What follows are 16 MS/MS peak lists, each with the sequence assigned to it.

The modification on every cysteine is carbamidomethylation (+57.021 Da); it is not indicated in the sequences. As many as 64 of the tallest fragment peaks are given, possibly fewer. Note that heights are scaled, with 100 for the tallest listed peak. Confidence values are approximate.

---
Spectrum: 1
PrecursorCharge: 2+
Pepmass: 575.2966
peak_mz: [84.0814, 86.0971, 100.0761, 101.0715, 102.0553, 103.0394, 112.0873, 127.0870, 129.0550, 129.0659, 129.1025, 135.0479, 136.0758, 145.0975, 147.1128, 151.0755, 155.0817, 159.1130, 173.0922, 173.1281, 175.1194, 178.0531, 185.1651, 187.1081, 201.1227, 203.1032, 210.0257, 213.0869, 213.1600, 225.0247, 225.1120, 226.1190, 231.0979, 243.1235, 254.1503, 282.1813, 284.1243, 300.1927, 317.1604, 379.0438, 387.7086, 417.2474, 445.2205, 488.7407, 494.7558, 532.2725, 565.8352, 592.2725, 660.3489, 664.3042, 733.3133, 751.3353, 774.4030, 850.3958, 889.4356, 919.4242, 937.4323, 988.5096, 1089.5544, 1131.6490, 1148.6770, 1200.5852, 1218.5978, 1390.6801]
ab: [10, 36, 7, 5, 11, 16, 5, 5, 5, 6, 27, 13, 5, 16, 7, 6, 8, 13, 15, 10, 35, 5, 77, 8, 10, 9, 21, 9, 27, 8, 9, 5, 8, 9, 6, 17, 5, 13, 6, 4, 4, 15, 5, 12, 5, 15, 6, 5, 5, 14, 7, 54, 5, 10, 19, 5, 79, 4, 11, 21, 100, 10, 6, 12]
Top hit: VISVSSNSNSR
Confidence: very high
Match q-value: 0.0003; Protein's organism: Saccharomyces cerevisiae
Assignments:
86.0971: imm L/I
112.0873: imm R-NH3
159.1130: internal SV-CO
173.1281: internal IS-CO
175.1194: y1
185.1651: a2
187.1081: internal SV
201.1227: internal IS
213.1600: b2
282.1813: b3-H2O
300.1927: b3
445.2205: y4-H2O
664.3042: y6
751.3353: y7
774.4030: b8
850.3958: y8
919.4242: y9-H2O
937.4323: y9

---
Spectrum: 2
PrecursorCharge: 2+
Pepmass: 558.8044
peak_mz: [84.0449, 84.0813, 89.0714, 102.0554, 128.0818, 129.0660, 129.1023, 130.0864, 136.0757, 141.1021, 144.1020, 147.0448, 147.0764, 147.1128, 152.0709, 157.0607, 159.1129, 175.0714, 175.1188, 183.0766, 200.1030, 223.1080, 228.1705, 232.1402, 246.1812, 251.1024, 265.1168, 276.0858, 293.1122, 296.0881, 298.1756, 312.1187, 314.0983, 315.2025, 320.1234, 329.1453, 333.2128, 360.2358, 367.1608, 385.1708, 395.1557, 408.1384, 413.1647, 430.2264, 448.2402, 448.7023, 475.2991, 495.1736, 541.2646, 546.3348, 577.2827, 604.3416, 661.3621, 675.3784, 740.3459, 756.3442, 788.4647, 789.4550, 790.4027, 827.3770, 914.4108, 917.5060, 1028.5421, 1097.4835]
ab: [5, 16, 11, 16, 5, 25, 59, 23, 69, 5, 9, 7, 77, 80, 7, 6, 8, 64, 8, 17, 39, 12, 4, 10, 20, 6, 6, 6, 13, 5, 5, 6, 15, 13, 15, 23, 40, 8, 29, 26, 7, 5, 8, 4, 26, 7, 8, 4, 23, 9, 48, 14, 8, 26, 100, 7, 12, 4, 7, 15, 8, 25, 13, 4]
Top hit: AQELAEATRK
Confidence: very high
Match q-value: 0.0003; Protein's organism: Saccharomyces cerevisiae
Assignments:
84.0449: imm E-H2O
84.0813: imm K-NH3
102.0554: imm E
129.1023: y1-H2O
130.0864: y1-NH3
147.1128: y1
183.0766: b2-NH3
200.1030: b2
312.1187: b3-NH3
329.1453: b3
475.2991: y4
604.3416: y5
675.3784: y6
788.4647: y7
917.5060: y8
1028.5421: y9-NH3

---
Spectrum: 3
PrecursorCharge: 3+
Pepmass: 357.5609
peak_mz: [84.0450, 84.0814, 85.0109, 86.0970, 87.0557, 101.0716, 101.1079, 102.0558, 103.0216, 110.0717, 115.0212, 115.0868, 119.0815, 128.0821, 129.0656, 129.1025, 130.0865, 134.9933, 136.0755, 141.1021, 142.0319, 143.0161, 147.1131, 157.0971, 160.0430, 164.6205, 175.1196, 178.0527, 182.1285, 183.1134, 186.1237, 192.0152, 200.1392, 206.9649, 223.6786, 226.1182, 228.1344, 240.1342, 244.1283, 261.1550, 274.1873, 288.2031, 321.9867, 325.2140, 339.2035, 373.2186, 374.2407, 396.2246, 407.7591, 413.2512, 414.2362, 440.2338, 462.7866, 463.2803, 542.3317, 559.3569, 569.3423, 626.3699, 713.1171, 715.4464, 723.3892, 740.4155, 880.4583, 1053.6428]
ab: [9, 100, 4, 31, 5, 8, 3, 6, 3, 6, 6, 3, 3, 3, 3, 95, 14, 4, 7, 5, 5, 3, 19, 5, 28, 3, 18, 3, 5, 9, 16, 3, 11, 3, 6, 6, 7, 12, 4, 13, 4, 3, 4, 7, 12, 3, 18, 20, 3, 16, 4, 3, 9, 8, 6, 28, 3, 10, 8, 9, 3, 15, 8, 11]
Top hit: KQVGVGKLNK
Confidence: very high
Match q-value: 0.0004
Assignments:
84.0450: imm Q-NH3
84.0814: imm K-NH3
86.0970: imm L/I
87.0557: imm N
101.0716: imm Q
101.1079: a1
129.1025: y1-H2O
130.0865: y1-NH3
147.1131: y1
240.1342: b2-NH3
244.1283: y2-NH3
261.1550: y2
339.2035: b3-NH3
374.2407: y3
396.2246: b4-NH3
407.7591: y8(2+)
413.2512: b4
462.7866: b9(2+)
463.2803: y9-NH3(2+)
542.3317: y5-NH3
559.3569: y5
569.3423: b6
715.4464: y7

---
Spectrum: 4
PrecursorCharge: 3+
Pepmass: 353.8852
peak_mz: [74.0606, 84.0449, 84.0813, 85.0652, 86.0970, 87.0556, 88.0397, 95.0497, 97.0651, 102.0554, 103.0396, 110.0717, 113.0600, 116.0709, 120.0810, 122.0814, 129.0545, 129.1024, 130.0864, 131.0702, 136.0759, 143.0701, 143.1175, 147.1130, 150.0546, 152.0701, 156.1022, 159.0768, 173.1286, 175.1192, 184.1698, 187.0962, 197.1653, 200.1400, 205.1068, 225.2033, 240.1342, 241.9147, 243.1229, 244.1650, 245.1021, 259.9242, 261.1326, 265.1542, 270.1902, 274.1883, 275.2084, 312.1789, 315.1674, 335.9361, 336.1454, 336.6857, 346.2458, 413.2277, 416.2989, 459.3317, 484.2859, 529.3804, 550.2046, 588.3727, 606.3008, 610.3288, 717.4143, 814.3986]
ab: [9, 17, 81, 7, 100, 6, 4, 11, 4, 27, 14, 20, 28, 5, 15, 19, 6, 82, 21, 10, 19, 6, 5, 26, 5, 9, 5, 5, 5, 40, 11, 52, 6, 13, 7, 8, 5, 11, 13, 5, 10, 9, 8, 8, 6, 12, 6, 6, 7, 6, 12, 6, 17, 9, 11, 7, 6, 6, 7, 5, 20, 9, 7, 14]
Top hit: KITEELAKK
Confidence: very high
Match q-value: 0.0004; Protein's organism: Saccharomyces cerevisiae
Assignments:
74.0606: y1(2+)
84.0449: imm E-H2O
84.0813: imm K-NH3
86.0970: imm L/I
102.0554: imm E
129.1024: y1-H2O
130.0864: y1-NH3
147.1130: y1
275.2084: y2
346.2458: y3
459.3317: y4
588.3727: y5
717.4143: y6

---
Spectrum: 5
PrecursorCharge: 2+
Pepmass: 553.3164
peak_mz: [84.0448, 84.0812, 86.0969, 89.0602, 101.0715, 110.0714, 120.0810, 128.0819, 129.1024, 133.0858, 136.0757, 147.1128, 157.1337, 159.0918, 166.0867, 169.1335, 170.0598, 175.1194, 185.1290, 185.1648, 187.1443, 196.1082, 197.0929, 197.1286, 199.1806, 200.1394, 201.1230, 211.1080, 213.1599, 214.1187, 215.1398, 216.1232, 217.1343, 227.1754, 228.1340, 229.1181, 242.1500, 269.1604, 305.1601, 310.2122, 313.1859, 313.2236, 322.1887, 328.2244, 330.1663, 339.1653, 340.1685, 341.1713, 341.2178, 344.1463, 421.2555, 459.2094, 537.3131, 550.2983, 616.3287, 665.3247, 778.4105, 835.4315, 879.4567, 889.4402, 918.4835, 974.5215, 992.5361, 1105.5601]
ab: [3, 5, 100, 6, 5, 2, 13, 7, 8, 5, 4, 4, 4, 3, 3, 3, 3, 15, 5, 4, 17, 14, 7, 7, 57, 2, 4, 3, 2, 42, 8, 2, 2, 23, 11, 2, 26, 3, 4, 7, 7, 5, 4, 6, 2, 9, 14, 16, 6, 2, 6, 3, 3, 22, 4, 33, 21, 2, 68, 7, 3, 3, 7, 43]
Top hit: LLTLDEVFR
Confidence: very high
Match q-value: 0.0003; Protein's organism: Saccharomyces cerevisiae
Assignments:
84.0448: imm E-H2O
86.0969: imm L/I
120.0810: imm F
175.1194: y1
187.1443: internal LT-CO
197.1286: internal LT-H2O
199.1806: a2
201.1230: internal LD-CO
215.1398: internal LT
227.1754: b2
229.1181: internal LD
305.1601: y2-NH3
310.2122: b3-H2O
322.1887: y2
328.2244: b3
330.1663: internal TLD
344.1463: internal DEV
421.2555: y3
459.2094: internal TLDE
550.2983: y4
665.3247: y5
778.4105: y6
879.4567: y7
974.5215: y8-H2O
992.5361: y8

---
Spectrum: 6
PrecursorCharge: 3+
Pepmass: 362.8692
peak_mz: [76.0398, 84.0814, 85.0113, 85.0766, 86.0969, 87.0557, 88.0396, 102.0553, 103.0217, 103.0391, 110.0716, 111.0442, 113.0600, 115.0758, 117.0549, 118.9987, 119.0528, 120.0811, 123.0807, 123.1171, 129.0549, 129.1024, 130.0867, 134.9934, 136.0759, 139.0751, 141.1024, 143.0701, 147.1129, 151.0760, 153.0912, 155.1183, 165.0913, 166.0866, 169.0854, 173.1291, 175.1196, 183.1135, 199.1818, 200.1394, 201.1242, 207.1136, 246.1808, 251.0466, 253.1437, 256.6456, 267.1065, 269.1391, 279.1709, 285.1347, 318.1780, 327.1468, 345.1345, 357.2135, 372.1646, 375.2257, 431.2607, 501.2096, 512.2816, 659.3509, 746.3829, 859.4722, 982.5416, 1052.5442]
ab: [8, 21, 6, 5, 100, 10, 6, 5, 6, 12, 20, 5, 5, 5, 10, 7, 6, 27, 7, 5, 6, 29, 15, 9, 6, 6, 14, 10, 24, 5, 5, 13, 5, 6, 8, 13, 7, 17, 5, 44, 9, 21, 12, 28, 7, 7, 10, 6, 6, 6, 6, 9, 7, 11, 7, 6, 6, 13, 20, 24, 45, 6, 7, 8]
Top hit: NILSFHEVK
Confidence: very high
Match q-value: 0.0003; Protein's organism: Saccharomyces cerevisiae
Assignments:
84.0814: imm K-NH3
86.0969: imm L/I
87.0557: a1
102.0553: imm E
110.0716: imm H
120.0811: imm F
129.1024: y1-H2O
130.0867: y1-NH3
147.1129: y1
173.1291: internal LS-CO
183.1135: internal LS-H2O
200.1394: a2
201.1242: internal LS
246.1808: y2
256.6456: y4(2+)
267.1065: internal HE
285.1347: internal FH
357.2135: y3-H2O
372.1646: internal SFH
375.2257: y3
501.2096: internal SFHE
512.2816: y4
659.3509: y5
746.3829: y6
859.4722: y7

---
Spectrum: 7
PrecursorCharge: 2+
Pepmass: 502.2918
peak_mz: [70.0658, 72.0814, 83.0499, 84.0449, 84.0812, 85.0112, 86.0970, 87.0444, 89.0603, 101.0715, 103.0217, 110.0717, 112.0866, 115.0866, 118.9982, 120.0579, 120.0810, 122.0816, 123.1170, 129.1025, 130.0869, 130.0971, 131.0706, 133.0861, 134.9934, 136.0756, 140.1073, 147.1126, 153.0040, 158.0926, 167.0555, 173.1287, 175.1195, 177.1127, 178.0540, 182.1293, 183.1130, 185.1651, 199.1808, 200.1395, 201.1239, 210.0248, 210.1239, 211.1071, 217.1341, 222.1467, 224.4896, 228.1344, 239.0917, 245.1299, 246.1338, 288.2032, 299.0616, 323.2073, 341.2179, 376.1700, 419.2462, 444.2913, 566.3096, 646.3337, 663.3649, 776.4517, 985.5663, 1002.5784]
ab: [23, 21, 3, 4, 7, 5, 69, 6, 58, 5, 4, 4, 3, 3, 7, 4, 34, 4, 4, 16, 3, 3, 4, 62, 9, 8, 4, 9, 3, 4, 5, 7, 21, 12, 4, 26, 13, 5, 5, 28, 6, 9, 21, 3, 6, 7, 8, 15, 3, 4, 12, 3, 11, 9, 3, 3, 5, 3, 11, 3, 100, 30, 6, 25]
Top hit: QVLPFMLR
Confidence: very high
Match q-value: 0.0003; Protein's organism: Saccharomyces cerevisiae
Assignments:
70.0658: imm P
72.0814: imm V
84.0449: imm Q-NH3
86.0970: imm L/I
101.0715: a1
112.0866: imm R-NH3
120.0810: imm F
158.0926: y1-NH3
175.1195: y1
200.1395: a2
210.1239: b2-H2O
211.1071: b2-NH3
217.1341: internal PF-CO
228.1344: b2
245.1299: internal PF
288.2032: y2
323.2073: b3-H2O
341.2179: b3
376.1700: internal PFM
419.2462: y3
566.3096: y4
646.3337: y5-NH3
663.3649: y5
776.4517: y6

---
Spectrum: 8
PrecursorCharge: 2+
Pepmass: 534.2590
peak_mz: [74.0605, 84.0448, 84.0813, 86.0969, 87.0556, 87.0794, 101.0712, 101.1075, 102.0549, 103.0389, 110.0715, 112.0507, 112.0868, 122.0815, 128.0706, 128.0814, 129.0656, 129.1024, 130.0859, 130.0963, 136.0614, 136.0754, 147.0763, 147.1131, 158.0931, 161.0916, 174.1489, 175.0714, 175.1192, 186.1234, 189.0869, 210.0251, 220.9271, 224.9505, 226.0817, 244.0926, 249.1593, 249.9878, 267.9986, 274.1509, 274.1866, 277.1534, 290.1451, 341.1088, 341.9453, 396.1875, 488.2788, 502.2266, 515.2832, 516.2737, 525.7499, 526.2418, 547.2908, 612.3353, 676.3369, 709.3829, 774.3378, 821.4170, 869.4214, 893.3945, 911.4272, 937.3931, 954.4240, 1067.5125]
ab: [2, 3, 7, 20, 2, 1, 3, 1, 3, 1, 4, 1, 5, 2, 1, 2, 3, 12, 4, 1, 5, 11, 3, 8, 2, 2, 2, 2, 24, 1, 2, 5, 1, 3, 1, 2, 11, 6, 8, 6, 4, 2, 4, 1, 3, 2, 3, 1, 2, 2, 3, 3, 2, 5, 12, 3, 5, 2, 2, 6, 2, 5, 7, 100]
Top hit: IYDETRDR
Confidence: very high
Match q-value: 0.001; Protein's organism: Saccharomyces cerevisiae
Assignments:
74.0605: imm T
84.0448: imm E-H2O
86.0969: imm L/I
102.0549: imm E
112.0868: imm R-NH3
136.0754: imm Y
158.0931: y1-NH3
175.1192: y1
249.1593: a2
274.1509: y4(2+)
277.1534: b2
290.1451: y2
396.1875: y6(2+)
502.2266: internal DETR
525.7499: prec-NH3(2+)
547.2908: y4
676.3369: y5
774.3378: y6-NH3
893.3945: b7
937.3931: y7-NH3
954.4240: y7
1067.5125: prec

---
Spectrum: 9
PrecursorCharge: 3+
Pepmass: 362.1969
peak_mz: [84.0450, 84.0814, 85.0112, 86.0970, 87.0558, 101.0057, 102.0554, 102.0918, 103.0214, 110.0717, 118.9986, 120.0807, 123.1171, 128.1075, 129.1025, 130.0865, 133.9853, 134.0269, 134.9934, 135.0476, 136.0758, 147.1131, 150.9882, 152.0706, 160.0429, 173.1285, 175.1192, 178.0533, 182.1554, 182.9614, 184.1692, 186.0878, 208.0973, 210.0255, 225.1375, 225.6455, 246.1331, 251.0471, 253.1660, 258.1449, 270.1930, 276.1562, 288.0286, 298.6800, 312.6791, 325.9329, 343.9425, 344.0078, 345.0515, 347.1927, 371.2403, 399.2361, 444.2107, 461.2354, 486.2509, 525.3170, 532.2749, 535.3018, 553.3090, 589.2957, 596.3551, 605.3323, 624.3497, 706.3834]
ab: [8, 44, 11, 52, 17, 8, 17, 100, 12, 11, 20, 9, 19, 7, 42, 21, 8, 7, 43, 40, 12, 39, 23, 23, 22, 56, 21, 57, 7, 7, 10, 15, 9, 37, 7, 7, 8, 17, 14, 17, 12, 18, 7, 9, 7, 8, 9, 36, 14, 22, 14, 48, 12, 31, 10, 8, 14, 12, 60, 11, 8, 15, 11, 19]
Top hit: LREPGANAEK
Confidence: very high
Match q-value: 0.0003; Protein's organism: Saccharomyces cerevisiae
Assignments:
84.0450: imm E-H2O
84.0814: imm K-NH3
86.0970: imm L/I
87.0558: imm N
102.0554: imm E
129.1025: y1-H2O
130.0865: y1-NH3
147.1131: y1
253.1660: b2-NH3
258.1449: y2-H2O
270.1930: b2
276.1562: y2
312.6791: b6(2+)
347.1927: y3
371.2403: a3
399.2361: b3
444.2107: y4-NH3
461.2354: y4
486.2509: y9(2+)
525.3170: a5
532.2749: y5
535.3018: b5-H2O
553.3090: b5
589.2957: y6
596.3551: a6
624.3497: b6

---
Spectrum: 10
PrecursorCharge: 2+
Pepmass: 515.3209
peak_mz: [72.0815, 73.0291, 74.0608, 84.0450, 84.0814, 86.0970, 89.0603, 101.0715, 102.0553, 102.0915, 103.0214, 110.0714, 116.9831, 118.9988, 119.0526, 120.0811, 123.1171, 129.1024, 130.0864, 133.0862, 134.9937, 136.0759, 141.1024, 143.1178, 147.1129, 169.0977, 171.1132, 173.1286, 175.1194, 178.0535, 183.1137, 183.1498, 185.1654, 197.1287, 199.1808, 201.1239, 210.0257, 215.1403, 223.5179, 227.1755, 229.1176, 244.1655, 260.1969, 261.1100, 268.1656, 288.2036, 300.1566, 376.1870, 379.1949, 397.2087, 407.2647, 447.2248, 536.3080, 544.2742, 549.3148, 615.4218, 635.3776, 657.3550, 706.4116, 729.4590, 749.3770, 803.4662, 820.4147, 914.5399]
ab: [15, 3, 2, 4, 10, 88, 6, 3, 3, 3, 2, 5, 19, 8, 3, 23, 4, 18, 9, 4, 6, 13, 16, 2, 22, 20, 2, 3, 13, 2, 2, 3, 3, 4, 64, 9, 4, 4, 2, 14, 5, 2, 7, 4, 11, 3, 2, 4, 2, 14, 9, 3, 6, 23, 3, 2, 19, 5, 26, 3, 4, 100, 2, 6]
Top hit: LLPAVEFIK
Confidence: very high
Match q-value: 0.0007; Protein's organism: Saccharomyces cerevisiae
Assignments:
72.0815: imm V
84.0450: imm E-H2O
84.0814: imm K-NH3
86.0970: imm L/I
102.0553: imm E
120.0811: imm F
129.1024: y1-H2O
130.0864: y1-NH3
141.1024: internal PA-CO
143.1178: internal AV-CO
147.1129: y1
169.0977: internal PA
171.1132: internal AV
199.1808: a2
201.1239: internal VE-CO
227.1755: b2
229.1176: internal VE
260.1969: y2
268.1656: internal PAV
300.1566: internal AVE
376.1870: internal VEF
397.2087: internal PAVE
407.2647: y3
447.2248: internal AVEF
536.3080: y4
544.2742: internal PAVEF
635.3776: y5
706.4116: y6
803.4662: y7

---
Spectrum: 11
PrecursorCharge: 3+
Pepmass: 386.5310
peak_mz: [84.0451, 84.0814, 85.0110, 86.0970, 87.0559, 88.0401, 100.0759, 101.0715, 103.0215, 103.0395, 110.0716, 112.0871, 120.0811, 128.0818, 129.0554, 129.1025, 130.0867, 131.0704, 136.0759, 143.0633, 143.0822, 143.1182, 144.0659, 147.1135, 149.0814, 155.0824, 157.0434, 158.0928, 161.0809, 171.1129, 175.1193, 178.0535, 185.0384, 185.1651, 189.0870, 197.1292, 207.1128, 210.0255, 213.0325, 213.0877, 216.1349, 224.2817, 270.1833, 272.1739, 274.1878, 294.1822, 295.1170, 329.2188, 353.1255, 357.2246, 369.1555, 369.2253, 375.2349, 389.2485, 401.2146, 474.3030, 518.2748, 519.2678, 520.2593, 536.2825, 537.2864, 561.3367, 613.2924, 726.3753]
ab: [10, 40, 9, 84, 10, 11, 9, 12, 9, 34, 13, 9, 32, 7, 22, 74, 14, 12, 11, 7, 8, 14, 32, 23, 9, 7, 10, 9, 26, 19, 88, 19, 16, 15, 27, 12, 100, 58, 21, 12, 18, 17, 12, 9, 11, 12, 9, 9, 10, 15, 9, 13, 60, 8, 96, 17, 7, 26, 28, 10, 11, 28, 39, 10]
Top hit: DTSKLPDPER
Confidence: high
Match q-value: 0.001; Protein's organism: Saccharomyces cerevisiae
Assignments:
84.0451: imm E-H2O
84.0814: imm K-NH3
86.0970: imm L/I
88.0401: a1
112.0871: imm R-NH3
158.0928: y1-NH3
175.1193: y1
189.0870: a2
329.2188: internal SKL
401.2146: y3
613.2924: y5
726.3753: y6

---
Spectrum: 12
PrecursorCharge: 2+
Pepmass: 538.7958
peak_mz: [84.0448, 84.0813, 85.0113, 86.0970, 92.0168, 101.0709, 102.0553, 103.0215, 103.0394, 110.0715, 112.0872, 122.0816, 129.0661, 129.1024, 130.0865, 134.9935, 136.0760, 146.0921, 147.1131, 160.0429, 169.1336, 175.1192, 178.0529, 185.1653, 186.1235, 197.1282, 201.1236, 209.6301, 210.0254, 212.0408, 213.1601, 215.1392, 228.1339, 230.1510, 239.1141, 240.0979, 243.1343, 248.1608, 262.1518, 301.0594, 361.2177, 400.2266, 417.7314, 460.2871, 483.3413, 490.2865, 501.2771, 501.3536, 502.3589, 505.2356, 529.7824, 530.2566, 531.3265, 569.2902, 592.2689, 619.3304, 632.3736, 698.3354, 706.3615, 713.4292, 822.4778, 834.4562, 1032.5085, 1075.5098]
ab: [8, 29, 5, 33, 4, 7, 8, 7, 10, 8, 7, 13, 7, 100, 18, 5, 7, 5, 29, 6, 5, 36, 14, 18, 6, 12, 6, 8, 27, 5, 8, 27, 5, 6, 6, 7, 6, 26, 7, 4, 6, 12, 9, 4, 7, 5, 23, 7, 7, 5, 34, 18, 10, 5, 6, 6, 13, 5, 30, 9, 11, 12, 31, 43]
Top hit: ELKSEEITK
Confidence: very high
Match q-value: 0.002; Protein's organism: Saccharomyces cerevisiae
Assignments:
84.0448: imm E-H2O
84.0813: imm K-NH3
86.0970: imm L/I
102.0553: a1
129.1024: y1-H2O
130.0865: y1-NH3
147.1131: y1
215.1392: a2
230.1510: y2-H2O
243.1343: b2
248.1608: y2
417.7314: y7(2+)
490.2865: y4
569.2902: b5-H2O
619.3304: y5
698.3354: b6-H2O
706.3615: y6
834.4562: y7

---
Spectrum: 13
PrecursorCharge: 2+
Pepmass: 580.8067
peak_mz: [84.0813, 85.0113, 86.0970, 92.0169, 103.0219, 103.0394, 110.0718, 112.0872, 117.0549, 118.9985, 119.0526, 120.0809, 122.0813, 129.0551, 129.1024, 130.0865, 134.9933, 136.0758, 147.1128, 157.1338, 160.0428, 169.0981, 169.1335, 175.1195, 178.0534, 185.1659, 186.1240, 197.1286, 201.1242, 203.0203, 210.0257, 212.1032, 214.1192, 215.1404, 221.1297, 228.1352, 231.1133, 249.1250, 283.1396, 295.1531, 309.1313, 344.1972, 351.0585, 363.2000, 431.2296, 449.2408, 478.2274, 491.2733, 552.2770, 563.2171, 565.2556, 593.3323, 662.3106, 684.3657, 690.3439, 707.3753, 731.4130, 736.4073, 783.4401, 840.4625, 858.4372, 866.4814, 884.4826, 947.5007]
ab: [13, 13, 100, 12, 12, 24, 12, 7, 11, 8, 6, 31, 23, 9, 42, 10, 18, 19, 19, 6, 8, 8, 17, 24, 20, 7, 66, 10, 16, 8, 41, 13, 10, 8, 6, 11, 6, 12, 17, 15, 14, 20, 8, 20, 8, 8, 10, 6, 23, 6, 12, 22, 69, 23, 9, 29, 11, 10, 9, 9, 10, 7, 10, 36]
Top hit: NVPNAIFSNGK
Confidence: high
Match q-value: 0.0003; Protein's organism: Saccharomyces cerevisiae
Assignments:
84.0813: imm K-NH3
86.0970: imm L/I
120.0809: imm F
129.1024: y1-H2O
130.0865: y1-NH3
147.1128: y1
186.1240: a2
214.1192: b2
283.1396: internal PNA
552.2770: y5
736.4073: y7
947.5007: y9

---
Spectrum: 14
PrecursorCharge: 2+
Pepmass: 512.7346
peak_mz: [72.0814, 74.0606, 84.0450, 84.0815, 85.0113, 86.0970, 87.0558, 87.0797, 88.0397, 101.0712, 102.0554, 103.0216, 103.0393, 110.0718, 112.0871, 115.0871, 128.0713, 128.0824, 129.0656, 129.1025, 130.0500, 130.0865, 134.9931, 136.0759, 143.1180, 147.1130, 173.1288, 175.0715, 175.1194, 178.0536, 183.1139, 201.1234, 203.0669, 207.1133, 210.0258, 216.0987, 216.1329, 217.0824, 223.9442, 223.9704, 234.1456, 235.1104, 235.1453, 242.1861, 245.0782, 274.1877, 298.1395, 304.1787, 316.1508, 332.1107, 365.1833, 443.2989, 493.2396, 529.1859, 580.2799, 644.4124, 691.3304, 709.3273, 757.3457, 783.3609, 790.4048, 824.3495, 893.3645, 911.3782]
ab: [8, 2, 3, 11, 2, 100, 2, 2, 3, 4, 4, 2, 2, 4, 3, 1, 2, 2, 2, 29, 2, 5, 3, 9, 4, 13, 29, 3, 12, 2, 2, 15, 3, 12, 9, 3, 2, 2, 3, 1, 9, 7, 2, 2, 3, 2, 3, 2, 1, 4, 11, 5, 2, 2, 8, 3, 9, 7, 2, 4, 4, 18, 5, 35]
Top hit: ISDESQMSK
Confidence: very high
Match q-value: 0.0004; Protein's organism: Saccharomyces cerevisiae
Assignments:
84.0450: imm E-H2O
84.0815: imm K-NH3
86.0970: imm L/I
88.0397: imm D
101.0712: imm Q
102.0554: imm E
129.1025: y1-H2O
130.0865: y1-NH3
147.1130: y1
173.1288: a2
175.0715: internal SD-CO
183.1139: b2-H2O
201.1234: b2
203.0669: internal SD
216.0987: internal SQ
216.1329: y2-H2O
217.0824: internal ES
234.1456: y2
245.0782: internal DE
298.1395: b3-H2O
316.1508: b3
332.1107: internal SDE
365.1833: y3
493.2396: y4
580.2799: y5
709.3273: y6
824.3495: y7
893.3645: y8-H2O
911.3782: y8

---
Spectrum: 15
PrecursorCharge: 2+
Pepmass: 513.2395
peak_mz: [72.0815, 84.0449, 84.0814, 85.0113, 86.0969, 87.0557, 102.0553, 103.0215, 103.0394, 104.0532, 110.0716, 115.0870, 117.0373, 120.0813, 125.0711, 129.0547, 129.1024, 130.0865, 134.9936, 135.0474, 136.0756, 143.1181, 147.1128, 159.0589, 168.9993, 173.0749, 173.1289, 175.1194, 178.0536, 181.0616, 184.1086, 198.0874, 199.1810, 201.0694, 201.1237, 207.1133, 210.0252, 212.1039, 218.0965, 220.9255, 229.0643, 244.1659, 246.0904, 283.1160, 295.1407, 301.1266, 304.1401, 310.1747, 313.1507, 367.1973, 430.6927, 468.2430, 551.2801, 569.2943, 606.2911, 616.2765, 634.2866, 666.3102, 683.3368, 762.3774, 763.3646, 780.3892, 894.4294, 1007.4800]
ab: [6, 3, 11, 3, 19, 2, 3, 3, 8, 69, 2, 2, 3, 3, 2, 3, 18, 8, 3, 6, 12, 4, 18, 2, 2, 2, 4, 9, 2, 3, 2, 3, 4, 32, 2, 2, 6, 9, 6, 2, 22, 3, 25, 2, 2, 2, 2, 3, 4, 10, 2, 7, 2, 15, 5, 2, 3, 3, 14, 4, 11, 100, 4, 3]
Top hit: MNPNTTGYK
Confidence: very high
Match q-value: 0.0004; Protein's organism: Saccharomyces cerevisiae
Assignments:
84.0814: imm K-NH3
87.0557: imm N
104.0532: imm M
129.1024: y1-H2O
130.0865: y1-NH3
136.0756: imm Y
147.1128: y1
184.1086: internal NP-CO
212.1039: internal NP
218.0965: a2
229.0643: b2-NH3
246.0904: b2
295.1407: internal PNT-H2O
310.1747: y2
313.1507: internal PNT
367.1973: y3
468.2430: y4
551.2801: y5-H2O
569.2943: y5
634.2866: internal PNTTGY
666.3102: y6-NH3
683.3368: y6
762.3774: y7-H2O
763.3646: y7-NH3
780.3892: y7
894.4294: y8

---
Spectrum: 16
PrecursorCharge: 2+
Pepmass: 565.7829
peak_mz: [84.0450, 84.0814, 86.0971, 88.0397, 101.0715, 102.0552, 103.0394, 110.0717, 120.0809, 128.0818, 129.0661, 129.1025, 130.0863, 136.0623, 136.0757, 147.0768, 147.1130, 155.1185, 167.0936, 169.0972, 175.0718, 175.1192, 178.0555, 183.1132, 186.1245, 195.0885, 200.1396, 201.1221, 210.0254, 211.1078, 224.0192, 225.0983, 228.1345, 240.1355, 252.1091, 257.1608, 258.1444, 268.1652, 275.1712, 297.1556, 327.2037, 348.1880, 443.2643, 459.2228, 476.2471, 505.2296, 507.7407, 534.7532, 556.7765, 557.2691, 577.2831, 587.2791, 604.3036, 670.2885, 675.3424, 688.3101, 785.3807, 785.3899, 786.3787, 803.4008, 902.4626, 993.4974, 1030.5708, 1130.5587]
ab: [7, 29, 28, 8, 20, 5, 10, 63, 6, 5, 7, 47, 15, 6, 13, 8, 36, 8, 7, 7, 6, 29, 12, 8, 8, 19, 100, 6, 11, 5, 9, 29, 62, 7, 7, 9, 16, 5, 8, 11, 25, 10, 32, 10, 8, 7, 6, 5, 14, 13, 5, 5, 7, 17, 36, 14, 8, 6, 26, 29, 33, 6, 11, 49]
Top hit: HSQTSFPAQK
Confidence: very high
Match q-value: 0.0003; Protein's organism: Saccharomyces cerevisiae
Assignments:
84.0450: imm Q-NH3
84.0814: imm K-NH3
101.0715: imm Q
110.0717: imm H
120.0809: imm F
129.1025: y1-H2O
130.0863: y1-NH3
147.1130: y1
225.0983: b2
257.1608: y2-H2O
258.1444: y2-NH3
275.1712: y2
297.1556: internal PAQ
443.2643: y4
556.7765: prec-H2O(2+)
557.2691: prec-NH3(2+)
670.2885: b6-H2O
688.3101: b6
993.4974: y9
1130.5587: prec

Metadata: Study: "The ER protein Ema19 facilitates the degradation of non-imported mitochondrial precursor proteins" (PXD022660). Species in the dataset: Chlamydomonas reinhardtii and Saccharomyces cerevisiae. The study asks how the ER membrane protein Ema19 affects the fate of mitochondrial precursor proteins that fail to be imported in yeast. The peptides come from proteins digested with trypsin. Instrument = Q Exactive HF. Note that fragments of known charge are reported as if singly charged.